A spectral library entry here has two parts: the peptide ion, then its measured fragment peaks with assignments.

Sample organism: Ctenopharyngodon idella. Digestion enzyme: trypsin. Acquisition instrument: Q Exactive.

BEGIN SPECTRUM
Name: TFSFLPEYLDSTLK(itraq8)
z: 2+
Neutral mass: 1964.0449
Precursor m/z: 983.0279
136.076|12 [immonium Y]
139.086|10
143.100|18
145.100|6
145.109|8
147.108|11
157.097|6
165.102|6
166.102|10
199.107|25 [internal PE-CO]
201.183|28
203.183|10
205.190|12
207.112|35 [internal FS-CO]
215.139|7 [internal TL]
217.097|9 [internal FS-H2O]
219.192|26
221.128|89 [a2]
221.194|10
223.200|8
227.102|62 [internal PE]
233.164|10
235.107|42 [internal FS]
249.123|81 [b2]
249.159|6
257.092|6
259.092|8
261.099|13
289.190|14
300.133|6
305.208|12 [cleaved tag]
317.185|12
318.144|100 [b3-H2O]
336.154|48 [b3]
344.198|11
348.191|8 [internal SFL]
364.165|14 [internal FSF-H2O]
370.106|11
382.175|6 [internal FSF]
390.164|37 [internal PEY]
404.219|6
431.228|17
437.217|24
447.203|6
451.314|77 [y1]
455.226|12
465.211|33 [b4-H2O]
475.253|7
503.248|8 [internal LPEY]
533.275|7
550.302|6
551.289|6
564.399|20 [y2]
568.309|7
578.294|7 [b5-H2O]
618.275|17 [internal PEYLD]
665.446|16 [y3]
752.476|39 [y4]
867.503|29 [y5]
980.592|17 [y6]
1065.547|10
1143.644|11 [y7]
1273.685|6
1369.747|48 [y9]
END SPECTRUM
Chance of being right: 0.99

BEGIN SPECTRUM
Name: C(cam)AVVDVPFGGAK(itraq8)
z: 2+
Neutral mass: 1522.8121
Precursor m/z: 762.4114
133.042|18 [a1]
141.066|8
143.101|9
171.112|4 [internal AV]
201.182|8
204.080|59 [a2]
230.059|4
232.074|96 [b2]
303.149|14 [a3]
305.208|6 [cleaved tag]
314.170|18 [internal VVD]
331.142|100 [b3]
355.161|5
402.214|6 [a4]
430.208|19 [b4]
440.763|5 [y6²⁺]
446.169|29
451.315|20 [y1]
527.235|5
545.235|24 [b5]
579.370|5 [y3]
636.396|20 [y4]
662.329|5
880.514|75 [y6]
END SPECTRUM
Chance of being right: 0.99

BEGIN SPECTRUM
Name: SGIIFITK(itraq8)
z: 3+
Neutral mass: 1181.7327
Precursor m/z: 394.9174
103.054|18
110.071|10
129.102|8
130.086|9
136.075|17
139.086|8
141.102|7
143.100|20
143.118|7
145.100|7
147.108|23
149.116|7
153.108|35
157.097|6
158.080|6
161.110|11
162.094|20
165.117|8
166.102|51
174.131|37
175.118|24
181.111|5
183.112|5
199.181|5
201.183|73
203.183|27
205.190|28
213.124|7
215.121|6
219.193|35
221.194|6
223.201|20
230.150|17 [a3]
232.191|33
233.165|48
247.106|20
258.144|97 [b3]
261.159|24
274.118|10
274.187|7
276.686|5 [y2²⁺]
301.227|6
305.209|27
325.041|43
328.603|6
360.190|10
371.229|22 [b4]
377.218|21
405.209|15
418.290|11
451.314|100 [y1]
491.305|6
518.296|8 [b5]
534.343|6
552.362|76 [y2]
END SPECTRUM
Chance of being right: 0.95

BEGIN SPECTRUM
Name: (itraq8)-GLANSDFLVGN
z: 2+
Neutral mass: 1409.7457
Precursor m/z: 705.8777
103.054|4
110.071|5
133.061|33 [y1]
143.100|4
145.110|4
147.108|3
157.097|4 [internal VG]
162.094|3
166.101|3
173.055|30 [y2-NH3]
190.082|22 [y2]
201.183|9
203.182|3
205.191|3
213.160|4 [internal LV]
219.192|4
221.194|3
259.093|3
289.150|5 [y3]
305.207|4
328.281|3
362.230|21 [b1]
365.209|5
422.724|5
423.212|3
447.318|5 [a2]
451.315|4
475.312|29 [b2]
546.274|3
546.349|25 [b3]
660.395|18 [b4]
861.446|4
862.452|100 [b6]
981.511|13
1009.518|73 [b7]
1122.600|16 [b8]
END SPECTRUM
Chance of being right: 0.99

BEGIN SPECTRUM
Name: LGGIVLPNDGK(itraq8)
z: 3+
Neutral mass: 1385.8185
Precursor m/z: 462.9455
110.071|6
136.076|2
141.092|2
141.102|2
143.100|5
143.117|6 [a2]
145.109|3
147.108|4
149.044|5
153.109|5
157.097|1
163.098|2
166.101|7
167.055|25
168.055|4
171.112|7 [b2]
174.130|7
175.119|3
184.108|1
185.164|2
188.110|2
200.139|2 [a3]
201.183|15
205.190|3
212.102|9
213.160|4
219.193|10
221.194|1
223.063|3
223.201|2
225.043|6
226.042|1
228.134|19 [b3]
243.115|12
259.093|2
261.100|4
270.179|1 [internal GIV]
281.221|1
296.195|2
299.062|2
299.207|4
305.209|4 [cleaved tag]
313.222|13 [a4]
315.174|8
318.146|1
327.129|6 [internal PND]
327.201|10 [internal GGIV]
341.017|6
341.217|9 [b4]
342.998|4
359.027|100
367.123|1
395.264|2
412.290|5 [a5]
417.732|6 [y5²⁺]
429.087|13
440.282|3 [b5]
450.947|2
451.315|12 [y1]
508.334|12 [y2]
623.361|5 [y3]
720.377|2 [y4-NH3]
737.404|5 [y4]
834.459|2 [y5]
END SPECTRUM
Chance of being right: 0.99